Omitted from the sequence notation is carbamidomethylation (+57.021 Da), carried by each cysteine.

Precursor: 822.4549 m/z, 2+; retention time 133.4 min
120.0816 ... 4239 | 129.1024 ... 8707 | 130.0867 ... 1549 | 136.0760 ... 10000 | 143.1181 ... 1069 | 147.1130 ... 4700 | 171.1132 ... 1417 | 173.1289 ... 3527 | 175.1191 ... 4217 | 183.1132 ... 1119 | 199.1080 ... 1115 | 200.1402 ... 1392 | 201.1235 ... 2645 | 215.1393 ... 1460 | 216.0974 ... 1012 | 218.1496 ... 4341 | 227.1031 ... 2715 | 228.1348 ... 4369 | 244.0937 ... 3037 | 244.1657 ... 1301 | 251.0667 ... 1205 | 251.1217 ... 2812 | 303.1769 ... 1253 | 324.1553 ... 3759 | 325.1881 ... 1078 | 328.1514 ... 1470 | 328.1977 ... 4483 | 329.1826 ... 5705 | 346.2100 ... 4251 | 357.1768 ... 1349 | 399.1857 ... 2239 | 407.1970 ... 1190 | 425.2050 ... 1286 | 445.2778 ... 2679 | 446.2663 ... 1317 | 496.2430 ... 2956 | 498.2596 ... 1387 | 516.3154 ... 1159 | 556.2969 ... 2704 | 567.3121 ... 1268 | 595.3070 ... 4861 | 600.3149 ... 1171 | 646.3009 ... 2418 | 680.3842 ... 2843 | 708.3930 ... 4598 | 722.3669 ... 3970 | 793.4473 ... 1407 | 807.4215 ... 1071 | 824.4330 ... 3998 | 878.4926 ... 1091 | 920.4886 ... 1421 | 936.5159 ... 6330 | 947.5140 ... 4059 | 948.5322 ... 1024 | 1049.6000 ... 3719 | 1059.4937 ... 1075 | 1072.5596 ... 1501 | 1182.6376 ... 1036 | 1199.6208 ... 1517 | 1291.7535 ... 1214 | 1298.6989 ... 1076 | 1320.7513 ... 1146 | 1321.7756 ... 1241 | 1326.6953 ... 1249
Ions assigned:
| m/z | ion |
|---|---|
| 129.10 | y1-H2O+ |
| 130.09 | y1-NH3+ |
| 136.08 | imm(Y) |
| 143.12 | int AV-CO |
| 147.11 | y1+ |
| 171.11 | int AV |
| 199.11 | int PE-CO |
| 200.14 | y2-H2O+ |
| 201.12 | y2-NH3+ |
| 218.15 | y2+ |
| 227.10 | int PE |
| 228.13 | int VQ |
| 324.16 | b3+ |
| 328.15 | int PET |
| 328.20 | y3-H2O+ |
| 329.18 | y3-NH3+ |
| 346.21 | y3+ |
| 399.19 | int PETA |
| 407.20 | b4-H2O+ |
| 425.21 | b4+ |
| 445.28 | y4+ |
| 496.24 | b5+ |
| 498.26 | int PETAV |
| 516.32 | y5+ |
| 567.31 | a6+ |
| 595.31 | b6+ |
| 708.39 | b7+ |
| 878.49 | b9+ |
| 936.52 | y9+ |
| 947.51 | b10-H2O+ |
| 1049.60 | y10+ |
| 1199.62 | b12+ |
| 1298.70 | b13+ |
| 1320.75 | y13+ |
Putative peptide: PPETAVLLGSYAVQAK
Match confidence: secure, 99%
Calculated monoisotopic mass: 1642.8930 Da | Share of listed intensity explained: 65% | Protein's organism: Homo sapiens

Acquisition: Source organism: Homo sapiens. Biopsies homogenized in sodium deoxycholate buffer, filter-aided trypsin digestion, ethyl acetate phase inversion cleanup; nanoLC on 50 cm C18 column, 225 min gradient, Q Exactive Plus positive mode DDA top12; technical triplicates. Experimental condition: material: colon mucosa biopsy; clinical group: rheumatoid arthritis, gastrointestinal healthy; method: label-free LC-MS/MS, Q Exactive Plus, positive DDA. Fragmentation: HCD.